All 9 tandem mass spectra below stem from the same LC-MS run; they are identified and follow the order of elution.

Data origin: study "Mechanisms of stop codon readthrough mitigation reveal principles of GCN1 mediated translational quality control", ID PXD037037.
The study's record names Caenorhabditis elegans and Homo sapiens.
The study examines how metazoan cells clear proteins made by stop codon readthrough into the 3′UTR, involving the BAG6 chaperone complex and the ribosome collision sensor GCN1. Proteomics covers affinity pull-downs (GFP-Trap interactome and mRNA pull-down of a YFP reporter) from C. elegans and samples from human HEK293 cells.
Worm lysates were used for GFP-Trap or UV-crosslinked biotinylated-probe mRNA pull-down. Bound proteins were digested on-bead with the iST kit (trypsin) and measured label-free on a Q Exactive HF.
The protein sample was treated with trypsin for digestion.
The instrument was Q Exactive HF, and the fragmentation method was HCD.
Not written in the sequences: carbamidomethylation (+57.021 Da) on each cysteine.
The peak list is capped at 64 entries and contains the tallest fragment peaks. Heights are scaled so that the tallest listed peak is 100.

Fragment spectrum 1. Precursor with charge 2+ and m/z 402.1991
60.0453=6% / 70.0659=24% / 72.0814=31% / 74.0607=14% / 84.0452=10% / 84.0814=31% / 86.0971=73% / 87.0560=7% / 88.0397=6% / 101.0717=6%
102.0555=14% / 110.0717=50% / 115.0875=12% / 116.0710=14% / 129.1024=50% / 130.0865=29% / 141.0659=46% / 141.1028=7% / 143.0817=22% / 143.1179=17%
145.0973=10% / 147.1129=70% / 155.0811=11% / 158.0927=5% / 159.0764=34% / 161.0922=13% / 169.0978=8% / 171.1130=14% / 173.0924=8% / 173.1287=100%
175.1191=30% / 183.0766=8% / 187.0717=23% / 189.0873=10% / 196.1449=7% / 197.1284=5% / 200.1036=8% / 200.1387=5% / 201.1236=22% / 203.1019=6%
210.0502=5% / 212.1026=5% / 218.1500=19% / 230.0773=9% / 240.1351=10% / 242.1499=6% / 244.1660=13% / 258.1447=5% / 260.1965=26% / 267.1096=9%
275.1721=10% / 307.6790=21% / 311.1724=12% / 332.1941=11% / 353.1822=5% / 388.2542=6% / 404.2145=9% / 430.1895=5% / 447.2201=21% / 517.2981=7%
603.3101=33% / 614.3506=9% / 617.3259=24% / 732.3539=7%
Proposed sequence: ADGLDNAK
Confidence: secure
Assignments: {"147.1129": "y1", "218.1500": "y2", "332.1941": "y3", "447.2201": "y4", "617.3259": "y6", "732.3539": "y7", "187.0717": "b2", "129.1024": "y1-H2O", "130.0865": "y1-NH3", "200.1387": "y2-H2O", "201.1236": "y2-NH3", "430.1895": "y4-NH3", "159.0764": "a2", "84.0814": "K-NH3 immonium", "86.0971": "L/I immonium", "87.0560": "N immonium", "88.0397": "D immonium"}

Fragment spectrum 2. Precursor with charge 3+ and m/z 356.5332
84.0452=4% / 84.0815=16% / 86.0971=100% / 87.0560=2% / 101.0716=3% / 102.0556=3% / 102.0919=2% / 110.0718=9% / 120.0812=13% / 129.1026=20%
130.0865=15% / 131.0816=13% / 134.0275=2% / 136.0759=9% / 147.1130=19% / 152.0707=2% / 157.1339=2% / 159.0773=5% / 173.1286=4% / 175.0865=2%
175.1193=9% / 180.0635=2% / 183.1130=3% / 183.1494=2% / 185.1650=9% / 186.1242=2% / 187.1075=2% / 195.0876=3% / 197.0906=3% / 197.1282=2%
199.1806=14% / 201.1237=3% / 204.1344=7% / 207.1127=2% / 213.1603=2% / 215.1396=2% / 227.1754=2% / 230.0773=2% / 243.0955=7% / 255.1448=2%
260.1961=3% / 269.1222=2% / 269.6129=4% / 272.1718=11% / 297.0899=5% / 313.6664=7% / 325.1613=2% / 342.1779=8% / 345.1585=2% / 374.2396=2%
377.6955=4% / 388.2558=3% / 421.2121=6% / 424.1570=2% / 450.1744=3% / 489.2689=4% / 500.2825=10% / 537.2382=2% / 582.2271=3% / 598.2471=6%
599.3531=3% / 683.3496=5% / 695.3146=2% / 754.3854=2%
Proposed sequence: LLSAGHDNLK
Confidence: secure
Assignments: {"147.1130": "y1", "260.1961": "y2", "374.2396": "y3", "489.2689": "y4", "313.6664": "y5^2", "683.3496": "y6", "342.1779": "y6^2", "754.3854": "y7", "377.6955": "y7^2", "421.2121": "y8^2", "227.1754": "b2", "129.1026": "y1-H2O", "130.0865": "y1-NH3", "199.1806": "a2", "131.0816": "SA-CO internal", "159.0773": "SA internal", "173.1286": "LS-CO internal", "183.1130": "LS-H2O internal", "195.0876": "GH internal", "201.1237": "LS internal", "230.0773": "DN internal", "424.1570": "GHDN internal", "84.0815": "K-NH3 immonium", "86.0971": "L/I immonium", "87.0560": "N immonium", "110.0718": "H immonium"}

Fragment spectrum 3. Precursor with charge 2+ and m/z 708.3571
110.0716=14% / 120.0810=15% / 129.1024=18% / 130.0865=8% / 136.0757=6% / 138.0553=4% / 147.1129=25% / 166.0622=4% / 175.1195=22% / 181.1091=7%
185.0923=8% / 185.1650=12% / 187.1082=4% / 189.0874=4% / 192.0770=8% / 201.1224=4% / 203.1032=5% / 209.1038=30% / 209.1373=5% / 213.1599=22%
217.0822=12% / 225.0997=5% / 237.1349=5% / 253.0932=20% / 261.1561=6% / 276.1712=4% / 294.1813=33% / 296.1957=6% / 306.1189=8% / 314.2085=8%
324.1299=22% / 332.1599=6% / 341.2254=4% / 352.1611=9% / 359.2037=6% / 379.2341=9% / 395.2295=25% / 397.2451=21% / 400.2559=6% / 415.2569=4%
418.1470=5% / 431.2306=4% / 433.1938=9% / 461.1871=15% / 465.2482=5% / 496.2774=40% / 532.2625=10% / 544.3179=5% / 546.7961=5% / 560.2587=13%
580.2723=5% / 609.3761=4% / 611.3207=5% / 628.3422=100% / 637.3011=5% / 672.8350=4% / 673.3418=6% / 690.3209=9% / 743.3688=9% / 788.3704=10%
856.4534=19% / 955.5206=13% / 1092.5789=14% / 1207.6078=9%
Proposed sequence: AHDHVIDPINER
Confidence: secure
Assignments: {"175.1195": "y1", "628.3422": "y5", "743.3688": "y6", "856.4534": "y7", "955.5206": "y8", "1092.5789": "y9", "546.7961": "y9^2", "1207.6078": "y10", "672.8350": "y11^2", "209.1038": "b2", "324.1299": "b3", "461.1871": "b4", "560.2587": "b5", "673.3418": "b6", "788.3704": "b7", "611.3207": "y5-NH3", "306.1189": "b3-H2O", "181.1091": "a2", "433.1938": "a4", "532.2625": "a5", "185.1650": "VI-CO internal", "213.1599": "VI internal", "225.0997": "HD-CO internal", "237.1349": "HV internal", "253.0932": "HD internal", "352.1611": "DHV internal", "465.2482": "DHVI internal", "110.0716": "H immonium"}

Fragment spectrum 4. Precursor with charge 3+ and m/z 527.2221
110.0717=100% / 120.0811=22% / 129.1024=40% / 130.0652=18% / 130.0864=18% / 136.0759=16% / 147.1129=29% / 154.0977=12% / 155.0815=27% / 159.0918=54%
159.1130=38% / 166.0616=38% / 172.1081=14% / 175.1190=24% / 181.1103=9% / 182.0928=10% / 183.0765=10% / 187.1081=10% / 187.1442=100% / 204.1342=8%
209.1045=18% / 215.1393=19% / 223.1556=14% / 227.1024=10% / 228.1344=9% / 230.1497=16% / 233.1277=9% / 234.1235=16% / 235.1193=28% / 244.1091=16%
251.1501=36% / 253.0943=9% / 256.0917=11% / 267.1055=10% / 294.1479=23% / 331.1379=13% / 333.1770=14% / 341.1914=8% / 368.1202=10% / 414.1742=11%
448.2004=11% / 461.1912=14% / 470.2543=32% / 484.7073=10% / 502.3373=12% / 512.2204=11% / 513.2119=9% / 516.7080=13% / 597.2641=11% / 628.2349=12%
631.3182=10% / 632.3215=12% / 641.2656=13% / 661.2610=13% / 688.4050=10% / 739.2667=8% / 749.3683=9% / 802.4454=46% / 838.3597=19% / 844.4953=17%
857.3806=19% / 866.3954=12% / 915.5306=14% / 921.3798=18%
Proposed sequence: QASGWEPYHDDM[Oxidation]K
Confidence: probable
Assignments: {"147.1129": "y1", "294.1479": "y2", "661.2610": "y5", "331.1379": "y5^2", "921.3798": "y7", "461.1912": "y7^2", "129.1024": "y1-H2O", "130.0864": "y1-NH3", "230.1497": "y2-CH4SO", "597.2641": "y5-CH4SO", "857.3806": "y7-CH4SO", "516.7080": "y8-H2O^2", "182.0928": "b2-H2O", "183.0765": "b2-NH3", "512.2204": "b5-H2O", "513.2119": "b5-NH3", "641.2656": "b6-H2O", "172.1081": "a2", "368.1202": "HDD internal", "628.2349": "PYHDD internal", "110.0717": "H immonium", "136.0759": "Y immonium", "159.0918": "W immonium"}

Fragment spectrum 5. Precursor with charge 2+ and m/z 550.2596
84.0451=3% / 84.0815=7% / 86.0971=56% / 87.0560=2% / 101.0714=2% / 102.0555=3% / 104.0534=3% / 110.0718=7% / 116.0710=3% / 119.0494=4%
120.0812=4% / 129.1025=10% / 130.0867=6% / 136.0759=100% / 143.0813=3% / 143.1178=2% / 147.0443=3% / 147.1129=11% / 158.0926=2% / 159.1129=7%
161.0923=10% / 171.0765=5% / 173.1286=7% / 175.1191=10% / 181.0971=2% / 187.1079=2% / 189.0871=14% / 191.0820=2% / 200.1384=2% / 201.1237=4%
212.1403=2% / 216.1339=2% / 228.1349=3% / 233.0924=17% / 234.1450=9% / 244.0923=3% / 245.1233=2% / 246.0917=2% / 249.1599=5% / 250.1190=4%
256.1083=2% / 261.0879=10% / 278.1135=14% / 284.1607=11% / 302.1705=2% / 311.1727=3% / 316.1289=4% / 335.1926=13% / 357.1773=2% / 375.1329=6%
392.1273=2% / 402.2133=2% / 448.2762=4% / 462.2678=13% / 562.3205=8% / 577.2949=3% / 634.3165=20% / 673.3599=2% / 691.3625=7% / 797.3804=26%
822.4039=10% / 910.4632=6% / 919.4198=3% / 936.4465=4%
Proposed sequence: YNMENLTSK
Confidence: secure
Assignments: {"147.1129": "y1", "234.1450": "y2", "335.1926": "y3", "448.2762": "y4", "562.3205": "y5", "691.3625": "y6", "822.4039": "y7", "936.4465": "y8", "278.1135": "b2", "129.1025": "y1-H2O", "130.0867": "y1-NH3", "216.1339": "y2-H2O", "919.4198": "y8-NH3", "261.0879": "b2-NH3", "392.1273": "b3-NH3", "250.1190": "a2", "200.1384": "NL-CO internal", "228.1349": "NL internal", "244.0923": "EN internal", "246.0917": "NM internal", "357.1773": "ENL internal", "375.1329": "NME internal", "84.0451": "E-H2O immonium", "84.0815": "K-NH3 immonium", "86.0971": "L/I immonium", "87.0560": "N immonium", "102.0555": "E immonium", "104.0534": "M immonium", "136.0759": "Y immonium"}
Another precursor seems to contribute: TSIYGDSLSR, charge 2, m/z 549.78; its peaks: y1 175.1191, b2 189.0871, b3 302.1705, y4 462.2678, y5 577.2949, y6 634.3165, y7 797.3804, y8 910.4632

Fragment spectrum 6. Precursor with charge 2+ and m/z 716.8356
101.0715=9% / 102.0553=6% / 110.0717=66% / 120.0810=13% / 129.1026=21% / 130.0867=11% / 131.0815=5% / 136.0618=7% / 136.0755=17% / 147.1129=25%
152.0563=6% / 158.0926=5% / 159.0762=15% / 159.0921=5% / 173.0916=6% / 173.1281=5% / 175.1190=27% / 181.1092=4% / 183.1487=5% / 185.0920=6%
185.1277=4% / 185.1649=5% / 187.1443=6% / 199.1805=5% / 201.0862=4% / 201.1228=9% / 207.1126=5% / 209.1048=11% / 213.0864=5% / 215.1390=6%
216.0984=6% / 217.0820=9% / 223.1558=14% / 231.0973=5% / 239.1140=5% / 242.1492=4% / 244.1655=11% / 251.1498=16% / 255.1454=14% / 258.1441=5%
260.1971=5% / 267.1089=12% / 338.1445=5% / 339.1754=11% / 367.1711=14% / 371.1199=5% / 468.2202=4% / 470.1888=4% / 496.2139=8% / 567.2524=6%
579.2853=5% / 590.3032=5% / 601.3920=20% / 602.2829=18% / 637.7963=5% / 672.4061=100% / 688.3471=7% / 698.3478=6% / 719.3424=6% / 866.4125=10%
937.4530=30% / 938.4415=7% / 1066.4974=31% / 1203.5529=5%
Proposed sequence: SAAHEAFEQWTR
Confidence: secure
Assignments: {"175.1190": "y1", "590.3032": "y4", "719.3424": "y5", "866.4125": "y6", "937.4530": "y7", "1066.4974": "y8", "1203.5529": "y9", "602.2829": "y9^2", "637.7963": "y10^2", "159.0762": "b2", "367.1711": "b4", "496.2139": "b5", "567.2524": "b6", "158.0926": "y1-NH3", "131.0815": "a2", "339.1754": "a4", "468.2202": "a5", "338.1445": "AHE internal", "101.0715": "Q immonium", "102.0553": "E immonium", "110.0717": "H immonium", "120.0810": "F immonium", "159.0921": "W immonium"}

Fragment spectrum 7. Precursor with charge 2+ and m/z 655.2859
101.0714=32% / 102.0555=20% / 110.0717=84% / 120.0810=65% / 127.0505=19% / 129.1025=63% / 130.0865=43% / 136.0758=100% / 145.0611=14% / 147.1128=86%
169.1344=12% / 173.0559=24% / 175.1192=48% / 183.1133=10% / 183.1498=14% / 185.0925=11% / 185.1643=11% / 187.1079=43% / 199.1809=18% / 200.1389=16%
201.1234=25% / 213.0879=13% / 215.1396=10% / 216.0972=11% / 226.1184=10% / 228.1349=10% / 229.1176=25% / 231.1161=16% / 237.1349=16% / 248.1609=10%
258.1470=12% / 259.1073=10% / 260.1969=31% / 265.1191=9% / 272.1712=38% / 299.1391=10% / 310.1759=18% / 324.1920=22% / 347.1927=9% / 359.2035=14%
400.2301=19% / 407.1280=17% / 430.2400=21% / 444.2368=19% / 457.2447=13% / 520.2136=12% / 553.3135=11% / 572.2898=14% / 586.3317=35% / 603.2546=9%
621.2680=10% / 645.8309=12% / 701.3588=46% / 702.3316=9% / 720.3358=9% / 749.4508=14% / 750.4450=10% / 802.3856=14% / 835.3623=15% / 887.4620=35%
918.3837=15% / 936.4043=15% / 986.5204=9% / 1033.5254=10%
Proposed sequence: GDDDTTTFFYK
Confidence: probable
Assignments: {"147.1128": "y1", "310.1759": "y2", "457.2447": "y3", "173.0559": "b2", "129.1025": "y1-H2O", "130.0865": "y1-NH3", "145.0611": "a2", "120.0810": "F immonium", "136.0758": "Y immonium"}

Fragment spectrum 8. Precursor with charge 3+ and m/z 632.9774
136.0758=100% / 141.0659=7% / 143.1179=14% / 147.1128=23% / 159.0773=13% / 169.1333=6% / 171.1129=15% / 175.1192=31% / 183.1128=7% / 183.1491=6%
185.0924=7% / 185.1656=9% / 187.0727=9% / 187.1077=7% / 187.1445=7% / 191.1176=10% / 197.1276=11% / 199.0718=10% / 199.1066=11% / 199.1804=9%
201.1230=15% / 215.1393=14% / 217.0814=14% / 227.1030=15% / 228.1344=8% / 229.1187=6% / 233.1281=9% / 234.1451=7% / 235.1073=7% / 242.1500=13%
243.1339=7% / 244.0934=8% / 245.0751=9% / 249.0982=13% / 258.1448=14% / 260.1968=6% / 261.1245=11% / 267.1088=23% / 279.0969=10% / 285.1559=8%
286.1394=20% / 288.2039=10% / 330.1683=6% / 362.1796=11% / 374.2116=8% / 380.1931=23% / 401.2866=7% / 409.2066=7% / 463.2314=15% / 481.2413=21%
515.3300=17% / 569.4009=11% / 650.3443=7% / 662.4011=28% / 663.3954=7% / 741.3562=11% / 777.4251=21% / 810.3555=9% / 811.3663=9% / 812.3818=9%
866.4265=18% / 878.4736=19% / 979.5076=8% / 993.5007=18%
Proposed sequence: EHLTPYYDTDFNLLR
Confidence: secure
Assignments: {"175.1192": "y1", "288.2039": "y2", "401.2866": "y3", "515.3300": "y4", "662.4011": "y5", "777.4251": "y6", "878.4736": "y7", "993.5007": "y8", "267.1088": "b2", "380.1931": "b3", "481.2413": "b4", "741.3562": "b6", "249.0982": "b2-H2O", "362.1796": "b3-H2O", "463.2314": "b4-H2O", "171.1129": "TP-CO internal", "187.1445": "LT-CO internal", "197.1276": "LT-H2O internal", "199.0718": "DT-H2O internal", "199.1066": "TP internal", "215.1393": "LT internal", "217.0814": "DT internal", "228.1344": "NL internal", "233.1281": "PY-CO internal", "261.1245": "PY internal", "279.0969": "YD internal", "136.0758": "Y immonium"}

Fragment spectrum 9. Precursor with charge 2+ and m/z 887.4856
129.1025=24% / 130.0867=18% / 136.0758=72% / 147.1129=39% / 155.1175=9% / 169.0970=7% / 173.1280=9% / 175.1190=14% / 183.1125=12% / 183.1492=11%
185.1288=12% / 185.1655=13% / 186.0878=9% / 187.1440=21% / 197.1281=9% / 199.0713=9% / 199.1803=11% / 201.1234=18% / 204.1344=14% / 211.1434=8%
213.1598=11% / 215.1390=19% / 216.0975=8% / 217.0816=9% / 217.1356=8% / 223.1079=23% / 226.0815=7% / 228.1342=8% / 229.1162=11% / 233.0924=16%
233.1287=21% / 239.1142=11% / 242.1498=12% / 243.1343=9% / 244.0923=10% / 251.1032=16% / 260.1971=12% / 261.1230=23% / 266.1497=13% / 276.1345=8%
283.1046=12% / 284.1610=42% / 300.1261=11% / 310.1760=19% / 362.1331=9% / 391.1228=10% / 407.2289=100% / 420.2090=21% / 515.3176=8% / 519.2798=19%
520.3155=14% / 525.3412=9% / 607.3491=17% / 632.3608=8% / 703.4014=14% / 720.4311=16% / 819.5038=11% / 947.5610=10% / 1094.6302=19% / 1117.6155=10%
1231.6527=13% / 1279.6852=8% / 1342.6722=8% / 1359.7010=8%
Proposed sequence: LSTIQNSDVIAIVSEGK
Confidence: secure
Assignments: {"147.1129": "y1", "204.1344": "y2", "420.2090": "y4", "519.2798": "y5", "632.3608": "y6", "703.4014": "y7", "1117.6155": "y11", "1231.6527": "y12", "1359.7010": "y13", "201.1234": "b2", "129.1025": "y1-H2O", "130.0867": "y1-NH3", "183.1125": "b2-H2O", "284.1610": "b3-H2O", "173.1280": "a2"}